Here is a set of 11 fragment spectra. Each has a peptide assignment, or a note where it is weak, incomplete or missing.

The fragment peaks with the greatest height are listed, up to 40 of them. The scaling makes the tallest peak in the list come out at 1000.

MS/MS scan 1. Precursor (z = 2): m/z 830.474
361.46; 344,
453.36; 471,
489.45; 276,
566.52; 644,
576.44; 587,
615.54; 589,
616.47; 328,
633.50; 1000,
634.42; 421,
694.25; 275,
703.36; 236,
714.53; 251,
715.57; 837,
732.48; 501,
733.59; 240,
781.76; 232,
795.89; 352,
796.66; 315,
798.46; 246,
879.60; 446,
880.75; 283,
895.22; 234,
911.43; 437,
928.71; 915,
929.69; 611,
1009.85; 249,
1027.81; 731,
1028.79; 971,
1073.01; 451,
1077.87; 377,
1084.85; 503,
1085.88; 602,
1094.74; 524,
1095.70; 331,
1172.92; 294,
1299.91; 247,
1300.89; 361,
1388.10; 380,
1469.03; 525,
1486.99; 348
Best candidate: [+42.0106]-LALLLSQFVGSQSVR
Probability correct: 0.90
Mods: acetylation on the N-terminus | Molecular formula: C75H126N20O22 | Calculated mass: 1658.9356 Da | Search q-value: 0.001 | Protein match: Nuclear pore complex protein Nup98-Nup96 (NUP98, P52948)
Assignments:
| m/z | ion |
|---|---|
| 361.46 | y3 |
| 453.36 | b4 |
| 489.45 | y4 |
| 566.52 | b5 |
| 576.44 | y5 |
| 633.50 | y6 |
| 634.42 | y6 isotope |
| 714.53 | y7-H2O |
| 732.48 | y7 |
| 733.59 | y7 isotope |
| 781.76 | b7 |
| 879.60 | y8 |
| 880.75 | y8 isotope |
| 928.71 | b8 |
| 929.69 | b8 isotope |
| 1009.85 | b9-H2O |
| 1027.81 | b9 |
| 1084.85 | b10 |
| 1094.74 | y10 |
| 1095.70 | y10 isotope |
| 1299.91 | b12 |

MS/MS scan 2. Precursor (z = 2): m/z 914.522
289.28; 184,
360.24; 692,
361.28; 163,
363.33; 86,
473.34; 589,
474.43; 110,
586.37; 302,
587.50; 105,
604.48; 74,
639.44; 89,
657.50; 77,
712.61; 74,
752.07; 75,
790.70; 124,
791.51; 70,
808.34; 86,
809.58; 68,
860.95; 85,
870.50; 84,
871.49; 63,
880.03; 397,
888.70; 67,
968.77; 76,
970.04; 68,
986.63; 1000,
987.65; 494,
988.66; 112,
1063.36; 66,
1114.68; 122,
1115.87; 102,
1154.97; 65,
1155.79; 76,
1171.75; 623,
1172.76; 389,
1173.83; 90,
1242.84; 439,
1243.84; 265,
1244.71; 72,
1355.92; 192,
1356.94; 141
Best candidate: [+27.9949]-IFALLAGKPVWQLSEK
Probability correct: 0.90
Mods: formylation on the N-terminus | Molecular formula: C88H138N20O22 | Calculated mass: 1827.0295 Da | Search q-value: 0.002 | Protein match: Nuclear pore complex protein Nup98-Nup96 (NUP98, P52948)
Assignments:
| m/z | ion |
|---|---|
| 289.28 | b2 |
| 360.24 | b3 |
| 361.28 | b3 isotope |
| 363.33 | y3 |
| 473.34 | b4 |
| 474.43 | b4 isotope |
| 604.48 | y5 |
| 639.44 | b6-H2O |
| 657.50 | b6 |
| 790.70 | y6 |
| 791.51 | y6 isotope |
| 986.63 | y8 |
| 987.65 | y8 isotope |
| 1114.68 | y9 |
| 1115.87 | y9 isotope |
| 1171.75 | y10 |
| 1172.76 | y10 isotope |
| 1242.84 | y11 |
| 1243.84 | y11 isotope |
| 1355.92 | y12 |
| 1356.94 | y12 isotope |

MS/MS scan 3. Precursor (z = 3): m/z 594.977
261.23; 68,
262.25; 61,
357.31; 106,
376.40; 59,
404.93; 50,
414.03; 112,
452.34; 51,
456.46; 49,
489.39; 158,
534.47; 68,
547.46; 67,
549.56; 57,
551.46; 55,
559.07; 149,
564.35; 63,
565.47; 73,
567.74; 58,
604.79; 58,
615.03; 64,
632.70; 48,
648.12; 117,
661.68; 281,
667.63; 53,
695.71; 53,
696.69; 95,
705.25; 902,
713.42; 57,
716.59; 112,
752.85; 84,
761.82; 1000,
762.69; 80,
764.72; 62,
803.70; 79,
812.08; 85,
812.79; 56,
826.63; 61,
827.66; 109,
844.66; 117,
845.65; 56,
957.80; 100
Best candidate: C[+57.0215]TLSGGHLIQQVIN[+0.9840]GGK
Probability correct: 0.99
Mods: carbamidomethylation on C1 and deamidation on N14 | Molecular formula: C75H127N23O25S | Calculated mass: 1781.9094 Da | Protein match: F-box/LRR-repeat protein 18 (FBXL18, Q96ME1)
Assignments:
| m/z | ion |
|---|---|
| 261.23 | y3 |
| 357.31 | b3-H2O or b7 2+ |
| 376.40 | y4 |
| 414.03 | b8 2+ |
| 489.39 | y5 |
| 534.47 | b10 2+ |
| 604.79 | y11 2+ |
| 648.12 | b12 2+ |
| 661.68 | y13 2+ |
| 705.25 | y14 2+ |
| 713.42 | b7 |
| 716.59 | y7 |
| 761.82 | y15 2+ |
| 812.08 | y16 2+ |
| 826.63 | b8 |
| 827.66 | y8-NH3 |
| 844.66 | y8 |
| 845.65 | y8 isotope |
| 957.80 | y9 |

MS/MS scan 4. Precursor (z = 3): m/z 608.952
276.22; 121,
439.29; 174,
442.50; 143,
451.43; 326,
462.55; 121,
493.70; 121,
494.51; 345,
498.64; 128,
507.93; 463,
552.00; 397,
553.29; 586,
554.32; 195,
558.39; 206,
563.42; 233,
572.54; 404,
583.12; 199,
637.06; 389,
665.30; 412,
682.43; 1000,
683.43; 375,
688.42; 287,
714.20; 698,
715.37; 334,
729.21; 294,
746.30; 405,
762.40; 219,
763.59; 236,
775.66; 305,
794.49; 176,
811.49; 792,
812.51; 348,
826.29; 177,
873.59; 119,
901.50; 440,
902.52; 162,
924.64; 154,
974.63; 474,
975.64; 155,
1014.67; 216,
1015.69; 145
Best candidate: VVHSYEE[+57.0215]LEENYTR
Probability correct: 0.55
Alternative assignments: VVHSYE[+57.0215]ELEENYTR (0.05); VVH[+57.0215]SYEELEENYTR (0.05)
The fragments leave the site open.
Assignments (top candidate):
| m/z | ion |
|---|---|
| 276.22 | y2 |
| 439.29 | y3 |
| 442.50 | b7-H2O 2+ |
| 451.43 | b7 2+ |
| 507.93 | b8 2+ |
| 553.29 | y4 |
| 554.32 | y4 isotope |
| 558.39 | a5 |
| 563.42 | b9-H2O 2+ |
| 572.54 | b9 2+ |
| 637.06 | b10 2+ |
| 682.43 | y5 |
| 683.43 | y5 isotope |
| 775.66 | b12 2+ |
| 794.49 | y6-NH3 |
| 811.49 | y6 |
| 812.51 | y6 isotope |
| 826.29 | b13 2+ |
| 901.50 | b7 |
| 902.52 | b7 isotope |
| 924.64 | y7 |
| 1014.67 | b8 |
| 1015.69 | b8 isotope |

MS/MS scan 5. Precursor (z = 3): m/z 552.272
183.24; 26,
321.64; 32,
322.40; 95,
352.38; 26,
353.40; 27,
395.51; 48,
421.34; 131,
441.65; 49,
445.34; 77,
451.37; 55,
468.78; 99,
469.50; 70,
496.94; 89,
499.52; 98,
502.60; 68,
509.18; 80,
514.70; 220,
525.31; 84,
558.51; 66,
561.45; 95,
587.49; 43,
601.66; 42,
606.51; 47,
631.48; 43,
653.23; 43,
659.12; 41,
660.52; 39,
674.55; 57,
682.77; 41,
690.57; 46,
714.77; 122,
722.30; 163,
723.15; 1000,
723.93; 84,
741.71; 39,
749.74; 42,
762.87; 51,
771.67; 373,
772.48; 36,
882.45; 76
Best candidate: LPPHISQC[+57.0215]DE[+57.0215]VFR
Probability correct: 0.40
Alternative assignments: LPPHISQC[+57.0215]D[+57.0215]EVFR (0.35)
The fragments leave the site open.
Assignments (top candidate):
| m/z | ion |
|---|---|
| 183.24 | a2 |
| 322.40 | y2 |
| 421.34 | y3 |
| 445.34 | b4 |
| 496.94 | y7-H2O 2+ |
| 514.70 | y12 3+ |
| 558.51 | b5 |
| 674.55 | y10 2+ |
| 722.30 | y5 |
| 723.15 | y11 2+ |
| 771.67 | y12 2+ |
| 882.45 | y6 |

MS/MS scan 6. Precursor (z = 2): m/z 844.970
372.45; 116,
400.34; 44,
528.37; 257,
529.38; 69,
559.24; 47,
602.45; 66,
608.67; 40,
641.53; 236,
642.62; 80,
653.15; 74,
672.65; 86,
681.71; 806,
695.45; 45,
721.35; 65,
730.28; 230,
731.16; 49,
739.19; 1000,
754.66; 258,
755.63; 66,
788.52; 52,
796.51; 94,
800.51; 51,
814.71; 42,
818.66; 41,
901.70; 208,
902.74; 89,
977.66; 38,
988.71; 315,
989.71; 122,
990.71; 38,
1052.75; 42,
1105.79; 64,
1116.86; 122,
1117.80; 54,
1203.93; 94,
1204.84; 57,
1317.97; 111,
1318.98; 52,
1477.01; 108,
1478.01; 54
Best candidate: LVN[+0.9840]GTSQSFIIRPQK
Probability correct: 0.85
Mods: deamidation on N3 | Molecular formula: C75H125N21O23 | Calculated mass: 1687.9257 Da | Protein match: Focal adhesion kinase 1 (PTK2, Q05397)
Assignments:
| m/z | ion |
|---|---|
| 372.45 | y3 |
| 528.37 | y4 |
| 529.38 | y4 isotope |
| 559.24 | y9 2+ |
| 602.45 | y10 2+ |
| 641.53 | y5 |
| 642.62 | y5 isotope |
| 653.15 | y11 2+ |
| 672.65 | y12-H2O 2+ |
| 681.71 | y12 2+ |
| 730.28 | y13-H2O 2+ |
| 739.19 | y13 2+ |
| 754.66 | y6 |
| 755.63 | y6 isotope |
| 788.52 | b8 |
| 901.70 | y7 |
| 902.74 | y7 isotope |
| 988.71 | y8 |
| 989.71 | y8 isotope |
| 1116.86 | y9 |
| 1117.80 | y9 isotope |
| 1203.93 | y10 |
| 1204.84 | y10 isotope |
| 1317.97 | b12 |
| 1318.98 | b12 isotope |
| 1477.01 | y13 |
| 1478.01 | y13 isotope |

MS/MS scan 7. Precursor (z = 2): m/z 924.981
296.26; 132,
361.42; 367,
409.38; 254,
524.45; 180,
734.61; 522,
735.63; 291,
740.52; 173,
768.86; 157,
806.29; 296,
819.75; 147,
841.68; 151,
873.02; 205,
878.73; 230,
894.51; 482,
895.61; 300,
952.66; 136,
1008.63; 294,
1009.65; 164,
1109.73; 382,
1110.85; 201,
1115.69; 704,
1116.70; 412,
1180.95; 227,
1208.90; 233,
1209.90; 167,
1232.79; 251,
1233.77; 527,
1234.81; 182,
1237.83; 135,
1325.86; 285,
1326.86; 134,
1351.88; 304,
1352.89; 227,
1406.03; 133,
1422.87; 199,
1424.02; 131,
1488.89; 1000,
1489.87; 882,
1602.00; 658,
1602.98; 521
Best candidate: [+27.9949]-AITIANQTNC[+57.0215]PLYITK
Probability correct: 0.85
Mods: formylation on the N-terminus and carbamidomethylation on C10 | Molecular formula: C81H133N21O26S | Calculated mass: 1847.9451 Da | Protein match: Dihydropyrimidinase-related protein 2 (DPYSL2, Q16555)
Assignments:
| m/z | ion |
|---|---|
| 296.26 | b3-H2O |
| 361.42 | y3 |
| 409.38 | b4-H2O |
| 524.45 | y4 |
| 734.61 | y6 |
| 735.63 | y6 isotope |
| 740.52 | b7 |
| 768.86 | y13 2+ |
| 841.68 | b8 |
| 894.51 | y7 |
| 895.61 | y7 isotope |
| 1008.63 | y8 |
| 1009.65 | y8 isotope |
| 1109.73 | y9 |
| 1110.85 | y9 isotope |
| 1115.69 | b10 |
| 1116.70 | b10 isotope |
| 1237.83 | y10 |
| 1325.86 | b12 |
| 1326.86 | b12 isotope |
| 1351.88 | y11 |
| 1352.89 | y11 isotope |
| 1422.87 | y12 |
| 1424.02 | y12 isotope |
| 1488.89 | b13 |
| 1489.87 | b13 isotope |
| 1602.00 | b14 |
| 1602.98 | b14 isotope |

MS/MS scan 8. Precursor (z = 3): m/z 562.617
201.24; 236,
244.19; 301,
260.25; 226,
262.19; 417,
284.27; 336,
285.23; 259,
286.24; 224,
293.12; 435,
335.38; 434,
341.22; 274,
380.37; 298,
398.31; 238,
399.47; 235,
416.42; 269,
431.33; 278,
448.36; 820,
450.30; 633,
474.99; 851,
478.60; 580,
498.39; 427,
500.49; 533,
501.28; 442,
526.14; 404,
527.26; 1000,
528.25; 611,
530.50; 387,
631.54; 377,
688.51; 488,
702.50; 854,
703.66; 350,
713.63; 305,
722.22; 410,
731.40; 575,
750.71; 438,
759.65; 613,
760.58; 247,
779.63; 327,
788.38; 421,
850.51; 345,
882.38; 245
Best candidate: unidentified

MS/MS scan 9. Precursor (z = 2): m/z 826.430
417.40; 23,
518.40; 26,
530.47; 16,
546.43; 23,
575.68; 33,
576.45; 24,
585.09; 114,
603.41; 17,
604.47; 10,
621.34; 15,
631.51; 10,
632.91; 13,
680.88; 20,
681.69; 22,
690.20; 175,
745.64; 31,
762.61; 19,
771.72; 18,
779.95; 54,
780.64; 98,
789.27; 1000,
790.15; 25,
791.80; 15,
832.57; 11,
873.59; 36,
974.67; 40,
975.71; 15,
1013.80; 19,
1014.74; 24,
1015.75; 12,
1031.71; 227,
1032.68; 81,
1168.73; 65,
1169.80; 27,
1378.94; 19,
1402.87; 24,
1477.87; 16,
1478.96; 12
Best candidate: [+57.0215]-ESPLHGTQNTINKR
Probability correct: 0.50
Alternative assignments: E[+57.0215]SPLHGTQNTINKR (0.20)
The fragments leave the site open.
Assignments (top candidate):
| m/z | ion |
|---|---|
| 417.40 | y3 |
| 530.47 | y4 |
| 585.09 | y10 2+ |
| 603.41 | b5-H2O |
| 631.51 | y5 |
| 690.20 | y12 2+ |
| 745.64 | y6 |
| 873.59 | y7 |
| 974.67 | y8 |
| 975.71 | y8 isotope |
| 1014.74 | y9-NH3 |
| 1015.75 | y9-NH3 isotope |
| 1031.71 | y9 |
| 1032.68 | y9 isotope |
| 1168.73 | y10 |
| 1169.80 | y10 isotope |
| 1477.87 | b13 |
| 1478.96 | b13 isotope |

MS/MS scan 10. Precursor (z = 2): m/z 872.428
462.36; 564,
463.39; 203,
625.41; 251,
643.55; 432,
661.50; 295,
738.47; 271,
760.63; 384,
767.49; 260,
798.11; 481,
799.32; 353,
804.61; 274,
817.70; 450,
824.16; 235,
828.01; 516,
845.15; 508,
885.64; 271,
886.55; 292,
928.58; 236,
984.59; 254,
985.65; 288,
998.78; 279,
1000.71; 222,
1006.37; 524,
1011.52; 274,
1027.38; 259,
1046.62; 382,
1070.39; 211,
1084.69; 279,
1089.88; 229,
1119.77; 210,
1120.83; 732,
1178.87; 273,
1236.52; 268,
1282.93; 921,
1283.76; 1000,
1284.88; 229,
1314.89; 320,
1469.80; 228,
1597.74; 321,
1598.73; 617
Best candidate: [+27.9949]-FGVVTEVVM[+15.9949]IYDAEK
Probability correct: 0.90
Mods: formylation on the N-terminus and oxidation on M9 | Molecular formula: C79H122N16O26S | Calculated mass: 1742.8437 Da | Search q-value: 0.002 | Protein match: DAZ-associated protein 1 (DAZAP1, Q96EP5)
Assignments:
| m/z | ion |
|---|---|
| 462.36 | y4 |
| 463.39 | y4 isotope |
| 625.41 | y5 |
| 643.55 | b6-H2O |
| 661.50 | b6 |
| 738.47 | y6 |
| 760.63 | b7 |
| 885.64 | y7 |
| 984.59 | y8 |
| 1006.37 | b9 |
| 1119.77 | b10 |
| 1282.93 | b11 |
| 1597.74 | b14 |

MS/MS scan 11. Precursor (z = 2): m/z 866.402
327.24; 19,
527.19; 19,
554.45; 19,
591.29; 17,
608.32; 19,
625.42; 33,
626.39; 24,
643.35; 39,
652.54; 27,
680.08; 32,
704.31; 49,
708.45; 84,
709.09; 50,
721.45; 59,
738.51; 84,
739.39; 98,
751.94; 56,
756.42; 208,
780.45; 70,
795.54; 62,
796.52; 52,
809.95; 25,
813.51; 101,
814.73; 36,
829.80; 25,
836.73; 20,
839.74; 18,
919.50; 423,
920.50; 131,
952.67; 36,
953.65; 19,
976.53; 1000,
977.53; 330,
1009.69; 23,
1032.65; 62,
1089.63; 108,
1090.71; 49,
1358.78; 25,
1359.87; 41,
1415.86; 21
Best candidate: NDSPTQIPVSSD[+57.0215]VC[+57.0215]R
Probability correct: 0.35
Assignments:
| m/z | ion |
|---|---|
| 625.42 | b6-H2O |
| 643.35 | b6 |
| 708.45 | y12 2+ |
| 738.51 | b7-H2O |
| 739.39 | b7-NH3 |
| 751.94 | y13 2+ |
| 756.42 | b7 |
| 780.45 | y6 |
| 952.67 | b9 |
| 953.65 | b9 isotope |
| 976.53 | y8 |
| 977.53 | y8 isotope |
| 1089.63 | y9 |
| 1090.71 | y9 isotope |
| 1415.86 | y12 |

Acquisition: The sample analysed here came from Homo sapiens. BioID proximity biotinylation was used to map the in-cell neighbours of the invadopodia protein Tks5 in MDA-MB-231 breast cancer cells seeded on gelatin. Biotinylated proteins captured from cells expressing full-length Tks5-BirA*, PX-domain-deleted Tks5-BirA* (short form, not localized to invadopodia) or BirA* alone were compared by label-free quantification, with biological duplicates each injected three times. Enzyme: trypsin. These spectra were measured on LTQ Orbitrap Velos. Expect fragment mass errors of up to 0.5 m/z.